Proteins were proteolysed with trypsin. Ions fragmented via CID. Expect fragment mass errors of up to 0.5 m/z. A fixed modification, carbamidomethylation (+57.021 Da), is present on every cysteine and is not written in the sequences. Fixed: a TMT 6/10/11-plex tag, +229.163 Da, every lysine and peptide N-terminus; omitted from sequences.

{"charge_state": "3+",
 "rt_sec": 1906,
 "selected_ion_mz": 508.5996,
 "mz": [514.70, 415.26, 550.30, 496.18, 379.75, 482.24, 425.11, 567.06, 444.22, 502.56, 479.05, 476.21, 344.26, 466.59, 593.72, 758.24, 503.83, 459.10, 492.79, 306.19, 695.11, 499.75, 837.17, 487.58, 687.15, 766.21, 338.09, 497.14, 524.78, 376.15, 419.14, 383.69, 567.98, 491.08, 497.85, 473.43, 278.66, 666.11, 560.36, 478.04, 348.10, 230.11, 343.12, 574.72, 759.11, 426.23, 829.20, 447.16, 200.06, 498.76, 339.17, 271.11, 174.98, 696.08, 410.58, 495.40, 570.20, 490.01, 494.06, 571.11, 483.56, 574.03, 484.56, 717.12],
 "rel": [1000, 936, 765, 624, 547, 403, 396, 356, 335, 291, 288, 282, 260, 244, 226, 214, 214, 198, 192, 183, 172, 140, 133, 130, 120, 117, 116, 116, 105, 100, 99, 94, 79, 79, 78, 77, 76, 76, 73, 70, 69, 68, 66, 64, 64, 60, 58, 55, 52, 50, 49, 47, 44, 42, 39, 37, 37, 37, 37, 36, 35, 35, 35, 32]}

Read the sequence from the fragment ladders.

A neutral mass of 1522.777 Da follows from the precursor at m/z 508.5996 with charge 3+.

y series (read from the C-terminus; start 19.018, water plus a proton):
y1 174.98: +155.96 = R
y2 338.09: +163.11 = Y
y3 425.11: +87.02 = S
y4 496.18: +71.07 = A
y5 567.06: +70.88 = A
y6 695.11: +128.05 = Q
y7 766.21: +71.10 = A
y8 837.17: +70.96 = A
Spacing between the final y ion and MH+: 686.61 = a stretch of undetermined residues

b series, read from the N-terminus, beginning at a proton (1.007):
b2 459.10: +458.09 = a gap that fits D + N, or Q + T, after taking off the terminal +229.16 (order open)
b4 687.15: +228.05 = a gap that fits D + L/I, or E + V, or M + P, or N + N (order open)
b5 758.24: +71.09 = A
b6 829.20: +70.96 = A

These steps get as far as (458.09 Da)(228.05 Da)AAQAASYR, leaving the gaps open.

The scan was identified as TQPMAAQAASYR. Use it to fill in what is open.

(tmt)-TQ weighs 458.269, for the gap of 458.09.
PM weighs 228.093, for the gap of 228.05.
The whole peptide comes to 1522.777 Da, against 1522.777 measured.

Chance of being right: 99%
Explained peaks: 174.98 [y1], 338.09 [y2], 344.26 [b4^2], 348.10 [y6^2], 379.75 [b5^2], 383.69 [y7^2], 415.26 [b6^2], 419.14 [y8^2], 425.11 [y3], 426.23 [y3 13C], 459.10 [b2], 478.04 [y4-H2O], 479.05 [b7^2 or y4-NH3], 496.18 [y4], 497.14 [y4 13C], 502.56 [prec-H2O^3], 514.70 [b8^2], 550.30 [b9^2], 567.06 [y5], 567.98 [y5 13C], 593.72 [b10^2], 687.15 [b4], 695.11 [y6], 696.08 [y6 13C], 758.24 [b5], 759.11 [b5 13C], 766.21 [y7], 829.20 [b6], 837.17 [y8]